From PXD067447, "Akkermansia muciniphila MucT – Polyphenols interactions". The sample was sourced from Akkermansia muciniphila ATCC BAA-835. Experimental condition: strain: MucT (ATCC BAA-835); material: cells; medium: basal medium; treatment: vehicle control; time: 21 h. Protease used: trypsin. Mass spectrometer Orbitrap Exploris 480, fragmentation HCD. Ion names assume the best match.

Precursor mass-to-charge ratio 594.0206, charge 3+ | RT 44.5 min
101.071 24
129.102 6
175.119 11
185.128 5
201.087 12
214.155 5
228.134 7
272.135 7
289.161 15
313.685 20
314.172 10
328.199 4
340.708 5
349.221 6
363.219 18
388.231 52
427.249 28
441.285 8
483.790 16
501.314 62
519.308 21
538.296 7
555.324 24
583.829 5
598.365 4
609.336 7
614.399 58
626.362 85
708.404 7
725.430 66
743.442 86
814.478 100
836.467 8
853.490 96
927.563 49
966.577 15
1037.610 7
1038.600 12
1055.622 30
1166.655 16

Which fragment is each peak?
175.119: y1 +R | 289.161: y2 +N | 388.231: y3 +V | 501.314: y4 +L | 614.399: y5 +L | 743.442: y6 +E | 814.478: y7 +A | 927.563: y8 +I | 1055.622: y9 +Q | 328.199: b4 | 441.285: b5 +L | 555.324: b6 +N | 626.362: b7 +A | 313.685: b7++ | 725.430: b8 +V | 363.219: b8++ | 853.490: b9 +Q | 427.249: b9++ | 966.577: b10 +I | 483.790: b10++ | 1037.610: b11 +A | 519.308: b11++ | 1166.655: b12 +E | 583.829: b12++ | 272.135: y2-NH3 | 1038.600: y9-NH3 | 538.296: b6-NH3 | 609.336: b7-NH3 | 708.404: b8-NH3 | 836.467: b9-NH3 | 598.365: a7 | 185.128: int. AL | 201.087: int. AE | 228.134: int. LN | 314.172: int. IAE | 101.071: Q immonium

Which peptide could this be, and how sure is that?
KGAALNAVQIAELLVNR
Chance of being right: 0.99

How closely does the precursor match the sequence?
The error is +1.9 ppm relative to the theoretical m/z of 594.0195.

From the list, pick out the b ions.
b4, b5, b6, b7, b8, b9, b10, b11 and b12.

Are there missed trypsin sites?
1, C-terminal to K1.